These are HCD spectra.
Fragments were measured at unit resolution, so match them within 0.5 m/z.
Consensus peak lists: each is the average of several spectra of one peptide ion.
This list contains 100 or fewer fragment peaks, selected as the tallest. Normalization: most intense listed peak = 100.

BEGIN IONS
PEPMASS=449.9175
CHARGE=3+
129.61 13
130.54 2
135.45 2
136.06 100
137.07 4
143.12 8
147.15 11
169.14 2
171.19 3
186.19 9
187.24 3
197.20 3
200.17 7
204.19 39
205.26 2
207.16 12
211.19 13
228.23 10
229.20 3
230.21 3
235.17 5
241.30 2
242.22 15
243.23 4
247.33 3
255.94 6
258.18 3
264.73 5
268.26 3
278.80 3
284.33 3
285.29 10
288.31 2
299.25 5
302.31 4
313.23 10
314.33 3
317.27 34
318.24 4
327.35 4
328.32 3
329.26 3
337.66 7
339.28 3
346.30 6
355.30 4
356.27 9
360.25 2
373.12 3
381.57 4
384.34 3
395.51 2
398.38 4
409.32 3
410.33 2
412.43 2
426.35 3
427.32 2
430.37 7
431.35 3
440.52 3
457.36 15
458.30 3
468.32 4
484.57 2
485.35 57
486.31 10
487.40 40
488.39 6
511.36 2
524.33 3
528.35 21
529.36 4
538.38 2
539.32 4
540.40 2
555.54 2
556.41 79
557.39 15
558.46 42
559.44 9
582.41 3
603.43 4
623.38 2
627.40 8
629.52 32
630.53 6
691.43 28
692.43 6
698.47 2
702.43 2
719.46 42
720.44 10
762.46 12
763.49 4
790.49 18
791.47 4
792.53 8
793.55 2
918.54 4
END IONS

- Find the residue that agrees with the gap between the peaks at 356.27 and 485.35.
  For a gap of 129.08, the match is glutamate (E), with residue mass 129.04.

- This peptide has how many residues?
  It contains 13 residues.

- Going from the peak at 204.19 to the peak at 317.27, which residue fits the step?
  That is a gap of 113.08, so it matches leucine or isoleucine (L/I) (residue mass 113.08).

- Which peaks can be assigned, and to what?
  147.15	y1
204.19	y2
317.27	y3
430.37	y4
487.40	y5
558.46	y6
629.52	y7
792.53	y8
228.23	b2
356.27	b3
485.35	b4
556.41	b5
719.46	b6
360.25	b6(2+)
790.49	b7
918.54	b9
186.19	y2-18
299.25	y3-18
211.19	b2-17
339.28	b3-17
468.32	b4-17
539.32	b5-17
457.36	a4
528.35	a5
136.06	imm(Y)
486.31	b4 iso1
488.39	y5 iso1
557.39	b5 iso1
559.44	y6 iso1
630.53	y7 iso1
720.44	b6 iso1
791.47	b7 iso1
793.55	y8 iso1

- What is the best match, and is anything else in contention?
  ARQEAYAAGLLGK (confidence 0.99)

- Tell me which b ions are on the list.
  b2, b3, b4, b5, b6, b7 and b9.

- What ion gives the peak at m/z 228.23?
  The ion at m/z 228.23 is b2, corresponding to the first 2 residues (AR), charge 1+.